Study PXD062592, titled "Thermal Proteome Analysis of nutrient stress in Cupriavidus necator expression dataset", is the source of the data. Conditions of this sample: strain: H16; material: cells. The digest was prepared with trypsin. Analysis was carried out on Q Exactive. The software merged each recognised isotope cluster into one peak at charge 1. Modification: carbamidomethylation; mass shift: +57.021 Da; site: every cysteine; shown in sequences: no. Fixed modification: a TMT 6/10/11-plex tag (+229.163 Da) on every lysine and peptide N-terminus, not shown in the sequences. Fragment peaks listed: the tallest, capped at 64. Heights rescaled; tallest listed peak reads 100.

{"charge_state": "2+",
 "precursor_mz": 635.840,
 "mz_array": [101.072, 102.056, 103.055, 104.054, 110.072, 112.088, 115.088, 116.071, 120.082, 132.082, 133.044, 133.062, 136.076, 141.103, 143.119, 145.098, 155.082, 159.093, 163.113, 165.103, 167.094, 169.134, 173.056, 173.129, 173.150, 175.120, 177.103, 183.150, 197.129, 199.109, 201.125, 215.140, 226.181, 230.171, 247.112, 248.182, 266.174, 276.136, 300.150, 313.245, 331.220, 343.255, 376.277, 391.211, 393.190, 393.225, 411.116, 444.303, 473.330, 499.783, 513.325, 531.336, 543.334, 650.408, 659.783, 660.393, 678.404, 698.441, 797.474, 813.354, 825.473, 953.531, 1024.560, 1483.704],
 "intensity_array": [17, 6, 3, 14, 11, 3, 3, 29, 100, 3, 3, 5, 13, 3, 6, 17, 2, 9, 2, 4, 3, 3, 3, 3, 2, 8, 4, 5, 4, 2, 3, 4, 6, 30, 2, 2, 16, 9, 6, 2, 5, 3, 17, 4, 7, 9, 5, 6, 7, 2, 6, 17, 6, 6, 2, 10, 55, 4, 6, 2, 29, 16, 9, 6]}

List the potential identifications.
- TLSFFQAMP - 99%

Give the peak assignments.
120.082 = imm(F), 678.404 = b4, 230.171 = cleaved tag, 825.473 = b5, 116.071 = y1, 531.336 = b3, 101.072 = imm(Q), 953.531 = b6, 104.054 = imm(M), 660.393 = b4-H2O, 276.136 = FQ internal, 1024.560 = b7, 650.408 = a4, 513.325 = b3-H2O, 797.474 = a5, 444.303 = b2, 331.220 = b1, 201.125 = LS internal, 173.129 = LS-CO internal, 247.112 = y2

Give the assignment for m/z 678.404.
The annotation at m/z 678.404 is b4, which stands for the first 4 residues (TLSF), charge 1+.

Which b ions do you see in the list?
b1, b2, b3, b4, b5, b6 and b7.